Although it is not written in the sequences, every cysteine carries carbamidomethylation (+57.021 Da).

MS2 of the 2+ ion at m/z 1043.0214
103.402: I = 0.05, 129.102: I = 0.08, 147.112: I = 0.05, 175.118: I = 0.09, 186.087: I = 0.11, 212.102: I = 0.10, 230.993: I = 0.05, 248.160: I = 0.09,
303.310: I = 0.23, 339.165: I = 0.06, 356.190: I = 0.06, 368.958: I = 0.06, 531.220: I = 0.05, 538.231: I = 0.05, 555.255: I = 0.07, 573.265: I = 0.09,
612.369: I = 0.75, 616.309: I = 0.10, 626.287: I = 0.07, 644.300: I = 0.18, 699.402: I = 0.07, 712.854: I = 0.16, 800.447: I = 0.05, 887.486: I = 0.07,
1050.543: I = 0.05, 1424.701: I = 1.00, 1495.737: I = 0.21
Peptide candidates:
1. ANIGSFAPGGYYSTSPPAVTK [0.99]
Modifications: none
Chemical formula: C95H141N23O30
Calculated mass: 2084.0215 Da
Matched intensity: 81%
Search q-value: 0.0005
Neutral mass: 2084.028 Da
Identified fragments: y1-H2O at 129.102, y1 at 147.112, b2 at 186.087, int(PGG) at 212.102, y2 at 248.160, b4-NH3 at 339.165, b4 at 356.190, int(PGGYY) at 538.231, b6-NH3 at 573.265, y6 at 612.369, b7-NH3 at 644.300, y7 at 699.402, y14(2+) at 712.854, y8 at 800.447, y9 at 887.486, y10 at 1050.543, y14 at 1424.701, y15 at 1495.737

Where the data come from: Digestion enzyme: trypsin. Mass spectrometer used: Q Exactive HF.